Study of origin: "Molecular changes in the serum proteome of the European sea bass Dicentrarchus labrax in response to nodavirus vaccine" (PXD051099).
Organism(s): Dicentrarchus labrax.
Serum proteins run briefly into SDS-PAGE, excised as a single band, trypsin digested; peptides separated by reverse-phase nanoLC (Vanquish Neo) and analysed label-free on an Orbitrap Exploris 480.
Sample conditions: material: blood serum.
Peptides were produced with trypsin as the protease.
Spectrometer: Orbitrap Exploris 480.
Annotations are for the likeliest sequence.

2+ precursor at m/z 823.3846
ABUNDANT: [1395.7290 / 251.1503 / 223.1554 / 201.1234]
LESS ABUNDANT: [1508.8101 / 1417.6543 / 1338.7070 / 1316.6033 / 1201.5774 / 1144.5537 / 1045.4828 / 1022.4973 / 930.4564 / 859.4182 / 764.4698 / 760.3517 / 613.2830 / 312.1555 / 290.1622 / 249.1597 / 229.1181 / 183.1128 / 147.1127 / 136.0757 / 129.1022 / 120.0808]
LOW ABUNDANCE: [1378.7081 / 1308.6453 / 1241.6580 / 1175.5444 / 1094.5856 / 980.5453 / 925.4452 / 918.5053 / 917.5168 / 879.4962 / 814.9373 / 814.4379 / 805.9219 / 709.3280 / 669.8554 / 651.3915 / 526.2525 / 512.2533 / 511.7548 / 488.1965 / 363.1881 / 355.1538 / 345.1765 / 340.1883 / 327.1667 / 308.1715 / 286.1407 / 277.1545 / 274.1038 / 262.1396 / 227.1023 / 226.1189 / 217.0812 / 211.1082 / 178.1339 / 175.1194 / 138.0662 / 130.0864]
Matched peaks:
| m/z | ion |
|---|---|
| 201.1234 | a2 |
| 1045.4828 | y9 |
| 760.3517 | y6 |
| 136.0757 | immonium Y |
| 129.1022 | y1-H2O |
| 613.2830 | y5 |
| 1316.6033 | y12 |
| 229.1181 | b2 |
| 859.4182 | y7 |
| 930.4564 | y8 |
| 120.0808 | immonium F |
| 1417.6543 | y13 |
| 1201.5774 | y11 |
| 147.1127 | y1 |
| 312.1555 | b3-H2O |
| 1144.5537 | y10 |
| 363.1881 | y3 |
| 274.1038 | internal TN[Deamidated]G |
| 526.2525 | y4 |
| 345.1765 | y3-H2O |
| 211.1082 | b2-H2O |
| 262.1396 | y2 |
| 709.3280 | y13++ |
| 130.0864 | y1-NH3 |
| 286.1407 | internal VDA |
Candidate peptides:
1. EVTN[Deamidated]GVDAVFSYTDK 0.99
Molecular formula: C72H108N16O28
Theoretical neutral mass: 1644.7519 Da
Bonds covered: 13 of 14
Neutral mass: 1644.755 Da
Stretches of unproven order: E1-V2